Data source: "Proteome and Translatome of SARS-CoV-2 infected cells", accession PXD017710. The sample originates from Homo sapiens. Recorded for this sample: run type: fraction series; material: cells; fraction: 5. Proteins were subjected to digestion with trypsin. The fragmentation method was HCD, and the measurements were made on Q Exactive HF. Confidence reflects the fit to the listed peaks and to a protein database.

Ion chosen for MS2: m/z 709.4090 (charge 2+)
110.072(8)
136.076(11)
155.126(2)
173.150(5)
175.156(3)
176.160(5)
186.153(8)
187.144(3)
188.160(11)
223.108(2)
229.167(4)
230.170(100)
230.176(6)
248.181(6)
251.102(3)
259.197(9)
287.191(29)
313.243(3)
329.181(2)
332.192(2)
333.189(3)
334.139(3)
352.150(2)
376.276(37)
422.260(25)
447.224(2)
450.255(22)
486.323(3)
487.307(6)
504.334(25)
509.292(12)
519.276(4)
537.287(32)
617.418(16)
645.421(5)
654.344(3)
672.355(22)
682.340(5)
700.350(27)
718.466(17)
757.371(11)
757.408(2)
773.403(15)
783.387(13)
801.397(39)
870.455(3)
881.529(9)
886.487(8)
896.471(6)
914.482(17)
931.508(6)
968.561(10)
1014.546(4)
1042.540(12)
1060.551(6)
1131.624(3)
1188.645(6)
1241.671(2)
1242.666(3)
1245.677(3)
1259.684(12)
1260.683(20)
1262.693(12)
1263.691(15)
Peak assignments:
230.170,whole tag
801.397,b5
376.276,y1
537.287,b3
287.191,b1
700.350,b4
422.260,a2
504.334,y2
450.255,b2
672.355,a4
718.466,y4
914.482,b6
617.418,y3
773.403,a5
783.387,b5-H2O
1042.540,b7
509.292,a3
136.076,imm(Y)
968.561,y6
259.197,a1
881.529,y5
886.487,a6
896.471,b6-H2O
487.307,y2-NH3
682.340,b4-H2O
519.276,b3-H2O
1014.546,a7
251.102,internal YS
1131.624,y7
486.323,y2-H2O
334.139,internal SYT-H2O
352.150,internal SYT
223.108,internal YS-CO
Peptide: (+229.16)-GYSYTLQK(+229.16) (99%)
PTMs: a TMT 6/10/11-plex tag on the N-terminus and a TMT 6/10/11-plex tag on K8 | Molecular formula: C60[13C]8H106N12[15N]2O18 | Intensity explained: 75% | Backbone bonds with an ion: 7 of 7 | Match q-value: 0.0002 | Organism: Homo sapiens | Residues the ladder does not order: none